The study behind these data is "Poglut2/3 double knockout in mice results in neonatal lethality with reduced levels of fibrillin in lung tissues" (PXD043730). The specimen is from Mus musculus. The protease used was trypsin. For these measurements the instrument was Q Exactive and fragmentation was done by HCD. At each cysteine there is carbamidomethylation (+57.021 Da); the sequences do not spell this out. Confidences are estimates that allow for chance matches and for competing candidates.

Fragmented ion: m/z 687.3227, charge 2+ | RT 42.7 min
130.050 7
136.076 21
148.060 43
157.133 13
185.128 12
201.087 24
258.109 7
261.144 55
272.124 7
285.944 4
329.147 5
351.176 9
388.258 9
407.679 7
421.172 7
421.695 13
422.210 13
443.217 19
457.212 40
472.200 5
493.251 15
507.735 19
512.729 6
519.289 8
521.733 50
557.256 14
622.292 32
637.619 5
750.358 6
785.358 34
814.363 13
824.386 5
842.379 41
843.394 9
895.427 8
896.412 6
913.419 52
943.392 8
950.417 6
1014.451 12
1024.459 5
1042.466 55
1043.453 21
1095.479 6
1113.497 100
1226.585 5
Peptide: VGGHAAEYGAEALE [0.99]
PTMs: none; Elemental formula: C59H88N16O22; Monoisotopic mass: 1372.6259 Da; Precursor mass error: +3.6 ppm; Explained intensity: 82%; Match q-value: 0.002; Protein match: Hemoglobin subunit alpha (HBA, P01966); Taxon: Bos taurus; Cleavage: one end was not made by the enzyme
Explained peaks: 1113.497 (b12), 261.144 (y2), 1042.466 (b11), 913.419 (b10), 521.733 (b11++), 148.060 (y1), 842.379 (b9), 457.212 (b10++), 785.358 (b8), 622.292 (b7), 201.087 (int AE), 136.076 (immonium Y), 443.217 (y4-H2O), 493.251 (b6), 557.256 (b12++), 422.210 (b5), 157.133 (int AL-CO), 421.695 (b9++), 185.128 (int AL), 351.176 (b4), 258.109 (int GAE), 272.124 (int AAE), 421.172 (int AEYG), 130.050 (y1-H2O), 512.729 (b11-H2O++), 1095.479 (b12-H2O), 1226.585 (b13), 1024.459 (b11-H2O), 329.147 (int GAEA)